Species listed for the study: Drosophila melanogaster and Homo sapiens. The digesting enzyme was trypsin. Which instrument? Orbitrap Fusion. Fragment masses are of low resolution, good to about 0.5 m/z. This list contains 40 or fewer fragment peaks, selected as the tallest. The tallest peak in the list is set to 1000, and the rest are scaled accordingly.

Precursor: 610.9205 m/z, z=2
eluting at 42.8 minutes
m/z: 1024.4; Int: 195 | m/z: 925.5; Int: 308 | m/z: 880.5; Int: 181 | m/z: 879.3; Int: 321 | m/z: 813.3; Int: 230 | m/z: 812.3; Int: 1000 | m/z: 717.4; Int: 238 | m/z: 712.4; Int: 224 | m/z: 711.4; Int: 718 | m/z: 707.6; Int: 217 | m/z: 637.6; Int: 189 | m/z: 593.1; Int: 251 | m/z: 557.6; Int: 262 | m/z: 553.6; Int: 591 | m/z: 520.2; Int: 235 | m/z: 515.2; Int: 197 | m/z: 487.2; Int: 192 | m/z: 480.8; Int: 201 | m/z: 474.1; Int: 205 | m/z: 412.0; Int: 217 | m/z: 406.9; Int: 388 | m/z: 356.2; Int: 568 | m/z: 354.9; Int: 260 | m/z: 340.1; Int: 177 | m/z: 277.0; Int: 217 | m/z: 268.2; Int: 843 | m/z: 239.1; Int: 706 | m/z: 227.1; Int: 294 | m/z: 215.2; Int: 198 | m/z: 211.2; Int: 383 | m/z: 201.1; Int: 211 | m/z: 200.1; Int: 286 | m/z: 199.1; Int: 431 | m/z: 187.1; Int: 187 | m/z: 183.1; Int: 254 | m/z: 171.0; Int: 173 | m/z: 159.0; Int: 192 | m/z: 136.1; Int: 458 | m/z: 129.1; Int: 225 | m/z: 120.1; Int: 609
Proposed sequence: ILGPILALVALK
Est. probability: 60%
Peak labels: y1-H2O+ at 129.1, a2+ at 199.1, b2+ at 227.1